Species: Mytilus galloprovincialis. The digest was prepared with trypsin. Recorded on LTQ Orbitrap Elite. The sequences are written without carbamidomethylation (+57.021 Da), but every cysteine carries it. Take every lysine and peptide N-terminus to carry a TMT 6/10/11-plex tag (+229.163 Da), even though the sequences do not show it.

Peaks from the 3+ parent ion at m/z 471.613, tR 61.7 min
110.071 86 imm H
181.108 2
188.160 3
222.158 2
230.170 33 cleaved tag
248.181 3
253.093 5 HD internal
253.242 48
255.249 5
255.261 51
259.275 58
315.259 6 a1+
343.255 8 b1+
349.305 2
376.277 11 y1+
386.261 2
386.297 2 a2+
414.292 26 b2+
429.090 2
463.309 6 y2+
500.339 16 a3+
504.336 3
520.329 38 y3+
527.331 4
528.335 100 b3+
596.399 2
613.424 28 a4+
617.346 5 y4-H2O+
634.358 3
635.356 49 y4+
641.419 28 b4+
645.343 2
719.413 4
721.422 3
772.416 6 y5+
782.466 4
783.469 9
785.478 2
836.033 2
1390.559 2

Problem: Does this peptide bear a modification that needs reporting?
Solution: Modifications to report: none.

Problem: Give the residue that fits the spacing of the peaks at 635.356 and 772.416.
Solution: Peak-to-peak difference 137.060; matches histidine (H), residue mass 137.059.

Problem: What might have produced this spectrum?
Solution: LANIHDGSK (99%)

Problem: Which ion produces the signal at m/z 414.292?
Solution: m/z 414.292 is labelled b2+, which refers to the first 2 residues (LA), charge 1+.

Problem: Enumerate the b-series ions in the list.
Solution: b1, b2, b3 and b4.

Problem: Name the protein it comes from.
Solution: Uncharacterized protein (MGAL_10B005308, A0A8B6FXV2), residues 74 to 82.

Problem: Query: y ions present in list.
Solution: y1, y2, y3, y4 and y5.